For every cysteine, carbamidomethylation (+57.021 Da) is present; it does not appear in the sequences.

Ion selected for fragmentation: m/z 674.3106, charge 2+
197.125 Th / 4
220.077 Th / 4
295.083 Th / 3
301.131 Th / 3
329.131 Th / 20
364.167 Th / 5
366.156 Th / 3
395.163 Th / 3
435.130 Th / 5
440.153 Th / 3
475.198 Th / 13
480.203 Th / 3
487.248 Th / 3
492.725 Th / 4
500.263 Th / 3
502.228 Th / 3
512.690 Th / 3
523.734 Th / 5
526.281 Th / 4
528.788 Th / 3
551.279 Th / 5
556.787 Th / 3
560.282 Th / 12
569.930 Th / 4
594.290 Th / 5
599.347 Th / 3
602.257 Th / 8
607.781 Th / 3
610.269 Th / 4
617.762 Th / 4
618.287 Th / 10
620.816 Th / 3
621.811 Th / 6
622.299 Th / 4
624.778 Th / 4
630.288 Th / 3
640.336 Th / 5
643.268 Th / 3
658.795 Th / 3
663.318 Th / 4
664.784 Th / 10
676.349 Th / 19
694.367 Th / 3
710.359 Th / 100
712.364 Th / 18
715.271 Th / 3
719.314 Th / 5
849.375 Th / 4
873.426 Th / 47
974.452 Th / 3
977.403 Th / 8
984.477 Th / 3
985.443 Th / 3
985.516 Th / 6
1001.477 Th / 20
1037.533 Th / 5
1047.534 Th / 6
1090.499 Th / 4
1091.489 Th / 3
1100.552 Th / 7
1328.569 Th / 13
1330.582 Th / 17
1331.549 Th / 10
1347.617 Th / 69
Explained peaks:
710.359	y6
873.426	y7 +Y
1001.477	y8 +Q
1100.552	y9 +V
594.290	y10 2+ +S
475.198	b4
492.725	y8-NH3 2+
329.131	b3-H2O
220.077	a2
1347.617	precursor
Call: CSVQYPATEHR
How sure: almost certain
Modified residues: only the fixed ones
Monoisotopic mass: 1346.6037 Da
Matched intensity: 49%
Cleavages seen: 5 of 10
Species: Mus musculus

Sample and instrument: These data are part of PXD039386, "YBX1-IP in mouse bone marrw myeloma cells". This sample is of Mus musculus origin. Sample conditions: material: bone marrow myeloma cells; treatment: immunoprecipitation with anti-YBX1 antibody; extract: YBX1 immunoprecipitate, in-gel trypsin digest. The digest was prepared with trypsin. Measured on Q Exactive HF (CID).